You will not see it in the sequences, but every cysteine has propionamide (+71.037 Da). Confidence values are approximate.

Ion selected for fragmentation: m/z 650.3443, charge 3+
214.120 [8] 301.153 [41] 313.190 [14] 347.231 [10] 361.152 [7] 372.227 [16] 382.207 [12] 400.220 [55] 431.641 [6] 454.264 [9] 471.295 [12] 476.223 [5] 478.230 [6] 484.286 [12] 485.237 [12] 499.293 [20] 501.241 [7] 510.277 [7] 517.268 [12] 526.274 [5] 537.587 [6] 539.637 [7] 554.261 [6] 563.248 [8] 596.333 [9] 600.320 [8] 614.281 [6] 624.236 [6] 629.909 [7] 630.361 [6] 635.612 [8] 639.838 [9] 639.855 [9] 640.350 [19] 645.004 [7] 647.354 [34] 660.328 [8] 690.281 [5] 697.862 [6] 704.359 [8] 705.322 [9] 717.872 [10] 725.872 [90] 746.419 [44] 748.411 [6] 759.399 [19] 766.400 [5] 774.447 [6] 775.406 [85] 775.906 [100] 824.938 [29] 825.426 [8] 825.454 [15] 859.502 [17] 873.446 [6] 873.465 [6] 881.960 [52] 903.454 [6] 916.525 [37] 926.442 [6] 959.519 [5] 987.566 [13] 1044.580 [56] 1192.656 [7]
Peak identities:
- 775.91: y15(2+)+i
- 725.87: y14(2+)
- 775.41: y15(2+)
- 1044.58: y10
- 400.22: b4
- 881.96: y17(2+)
- 746.42: y6
- 301.15: b3
- 916.53: y8
- 647.35: y5
- 824.94: y16(2+)
- 499.29: b5
- 859.50: y7
- 372.23: a4
- 313.19: internal VNV
- 987.57: y9
- 382.21: b4-H2O
- 484.29: y4
- 471.30: a5
- 347.23: y3
- 596.33: y11(2+)
- 639.84: y12(2+)
- 214.12: internal VN
- 873.45: y17-NH3(2+)
- 766.40: y15-H2O(2+)
Sequence: SVNVVGDSFGAGIVYHLSK (99%)
Modified residues: none
Molecular formula: C88H137N23O27
Theoretical neutral mass: 1948.0054 Da
Bonds covered: 14 of 18
Protein: Excitatory amino acid transporter 2 (SLC1A2, P43004)
Location: 480-498
Precursor neutral mass: 1948.011 Da
Residues whose order the peaks leave open: S1-V2, G6-D7, L17-K19

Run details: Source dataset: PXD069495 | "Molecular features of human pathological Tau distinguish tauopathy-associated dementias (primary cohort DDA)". Sample: Homo sapiens. Protease for the digest: trypsin. Spectra from timsTOF Pro.